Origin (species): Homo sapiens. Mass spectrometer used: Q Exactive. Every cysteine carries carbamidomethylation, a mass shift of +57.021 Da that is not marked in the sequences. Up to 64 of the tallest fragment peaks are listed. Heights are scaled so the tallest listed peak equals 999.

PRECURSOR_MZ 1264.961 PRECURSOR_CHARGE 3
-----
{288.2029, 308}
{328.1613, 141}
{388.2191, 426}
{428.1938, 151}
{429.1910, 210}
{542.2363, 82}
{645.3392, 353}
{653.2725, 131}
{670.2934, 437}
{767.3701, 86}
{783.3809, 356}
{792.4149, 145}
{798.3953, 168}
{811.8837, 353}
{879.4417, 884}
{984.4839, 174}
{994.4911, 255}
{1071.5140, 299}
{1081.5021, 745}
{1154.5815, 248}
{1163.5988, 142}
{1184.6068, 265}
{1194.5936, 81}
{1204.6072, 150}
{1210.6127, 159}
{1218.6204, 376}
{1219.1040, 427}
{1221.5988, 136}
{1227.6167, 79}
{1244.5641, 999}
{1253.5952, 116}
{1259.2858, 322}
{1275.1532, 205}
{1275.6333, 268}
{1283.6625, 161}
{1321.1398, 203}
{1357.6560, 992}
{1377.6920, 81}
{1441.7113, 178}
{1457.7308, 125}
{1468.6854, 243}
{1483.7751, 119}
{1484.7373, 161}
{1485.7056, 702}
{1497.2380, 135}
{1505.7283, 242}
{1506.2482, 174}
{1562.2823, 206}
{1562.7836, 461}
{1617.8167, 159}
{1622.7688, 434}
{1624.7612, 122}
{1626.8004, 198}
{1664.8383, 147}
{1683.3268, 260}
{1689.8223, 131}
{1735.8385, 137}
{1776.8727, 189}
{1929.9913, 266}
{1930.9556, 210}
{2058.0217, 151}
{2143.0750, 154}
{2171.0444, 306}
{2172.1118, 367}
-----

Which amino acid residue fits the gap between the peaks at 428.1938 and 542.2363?
A gap of 114.0425 fits asparagine (N), residue mass 114.0429.

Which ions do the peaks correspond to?
y2 288.20, y5 645.34, y6 792.41, y7 879.44, y9 1081.50, y10 1244.56, y11 1357.66, y12 1485.71, y13 1622.77, y13²⁺ 811.88, y14 1735.84, y21²⁺ 1321.14, y22²⁺ 1377.69, y23²⁺ 1441.71, y24²⁺ 1505.73, y25²⁺ 1562.28, y27²⁺ 1683.33, b3 428.19, b4 542.24, b5 670.29, b6 783.38, b16 2058.02, b18²⁺ 1154.58, b19²⁺ 1218.62, b20²⁺ 1275.15, b23²⁺ 1457.73, y12-NH3 1468.69, y19-NH3²⁺ 1204.61, y24-NH3²⁺ 1497.24, y26-NH3²⁺ 1617.82, b5-NH3 653.27, precursor-NH3³⁺ 1259.29, int. QWN 429.19, b19²⁺ M+1 1219.10, y24²⁺ M+1 1506.25, y25²⁺ M+1 1562.78

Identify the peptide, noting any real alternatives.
{"(+42.01)-AQWNQLQQLDTRYLEQLHQLYSDSFPMELR": "99%"}